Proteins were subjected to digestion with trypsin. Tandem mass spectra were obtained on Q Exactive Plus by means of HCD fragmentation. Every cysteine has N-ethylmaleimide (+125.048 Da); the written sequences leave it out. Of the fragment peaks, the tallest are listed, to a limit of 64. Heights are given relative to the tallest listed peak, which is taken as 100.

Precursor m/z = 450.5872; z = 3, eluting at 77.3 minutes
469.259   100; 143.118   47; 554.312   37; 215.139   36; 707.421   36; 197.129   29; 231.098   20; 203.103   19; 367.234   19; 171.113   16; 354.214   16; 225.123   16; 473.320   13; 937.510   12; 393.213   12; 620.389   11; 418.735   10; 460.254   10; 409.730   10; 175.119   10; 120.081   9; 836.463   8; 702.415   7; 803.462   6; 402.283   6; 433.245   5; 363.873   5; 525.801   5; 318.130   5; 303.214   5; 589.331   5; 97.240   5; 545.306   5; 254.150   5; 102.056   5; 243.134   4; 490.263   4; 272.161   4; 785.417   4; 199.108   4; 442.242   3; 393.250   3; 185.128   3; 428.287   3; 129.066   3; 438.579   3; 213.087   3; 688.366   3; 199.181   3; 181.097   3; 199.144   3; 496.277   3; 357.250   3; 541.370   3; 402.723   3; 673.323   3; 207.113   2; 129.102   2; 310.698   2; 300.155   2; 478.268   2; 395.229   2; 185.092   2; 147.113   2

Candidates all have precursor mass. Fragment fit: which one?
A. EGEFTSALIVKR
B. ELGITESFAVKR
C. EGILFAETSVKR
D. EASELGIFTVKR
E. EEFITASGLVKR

Chosen: B (ELGITESFAVKR).

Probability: 99%
Fragment annotation: y1 +R (175.119); y2 +K (303.214); y3 +V (402.283); y4 +A (473.320); y5 +F (620.389); y5²⁺ (310.698); y6 +S (707.421); y6²⁺ (354.214); y7 +E (836.463); y7²⁺ (418.735); y8 +T (937.510); y8²⁺ (469.259); y9²⁺ +I (525.801); y10²⁺ +G (554.312); b2 +EL (243.134); b3 +G (300.155); y7-H2O²⁺ (409.730); y8-H2O²⁺ (460.254); y10-H2O²⁺ (545.306); b2-H2O (225.123); b4-H2O (395.229); b5-H2O (496.277); a1 (102.056); a2 (215.139); a3 (272.161); internal-LG-CO (143.118); internal-LG (171.113); internal-TE-CO (203.103); internal-TE-H2O (213.087); internal-TE (231.098); internal-TES (318.130); F immonium (120.081)